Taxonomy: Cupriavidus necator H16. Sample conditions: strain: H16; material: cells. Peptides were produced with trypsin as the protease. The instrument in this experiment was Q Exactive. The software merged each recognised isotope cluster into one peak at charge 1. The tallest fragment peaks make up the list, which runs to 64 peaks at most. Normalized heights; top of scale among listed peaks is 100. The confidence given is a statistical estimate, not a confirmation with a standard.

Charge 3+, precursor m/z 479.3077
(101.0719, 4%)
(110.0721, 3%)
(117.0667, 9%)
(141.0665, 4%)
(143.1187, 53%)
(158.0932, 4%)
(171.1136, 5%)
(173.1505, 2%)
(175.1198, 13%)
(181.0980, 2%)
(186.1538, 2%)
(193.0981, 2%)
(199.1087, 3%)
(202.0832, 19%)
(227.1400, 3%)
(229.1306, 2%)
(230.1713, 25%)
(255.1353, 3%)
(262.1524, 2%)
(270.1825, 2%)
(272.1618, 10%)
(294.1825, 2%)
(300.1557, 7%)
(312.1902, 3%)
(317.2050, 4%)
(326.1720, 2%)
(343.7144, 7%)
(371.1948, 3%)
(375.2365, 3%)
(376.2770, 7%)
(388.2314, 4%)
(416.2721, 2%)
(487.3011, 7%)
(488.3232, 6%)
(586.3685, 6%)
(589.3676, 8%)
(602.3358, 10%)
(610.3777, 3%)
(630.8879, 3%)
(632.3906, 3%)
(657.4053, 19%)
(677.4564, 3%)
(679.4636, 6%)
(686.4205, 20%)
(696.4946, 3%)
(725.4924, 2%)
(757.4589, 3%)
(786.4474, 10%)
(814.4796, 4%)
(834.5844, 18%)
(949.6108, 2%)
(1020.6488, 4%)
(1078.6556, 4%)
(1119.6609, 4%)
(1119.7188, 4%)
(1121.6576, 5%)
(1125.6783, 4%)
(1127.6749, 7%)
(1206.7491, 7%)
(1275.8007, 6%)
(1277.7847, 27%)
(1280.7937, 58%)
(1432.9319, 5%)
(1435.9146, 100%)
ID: [+229.1629]-SVADTK[+229.1629]K[+229.1629] (fairly confident)
Monoisotopic mass: 1434.9015 Da
Precursor mass error: -0.1 ppm
Matched intensity: 30%
Bond coverage: 5 of 6
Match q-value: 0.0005
From protein: Ribosome-recycling factor (frr, Q0KA19)
Assignments: 1435.9146 parent | 230.1713 cleaved tag | 834.5844 y3 | 602.3358 b4 | 376.2770 y1 | 317.2050 b1 | 1020.6488 y5 | 1119.7188 y6 | 949.6108 y4 | 416.2721 b2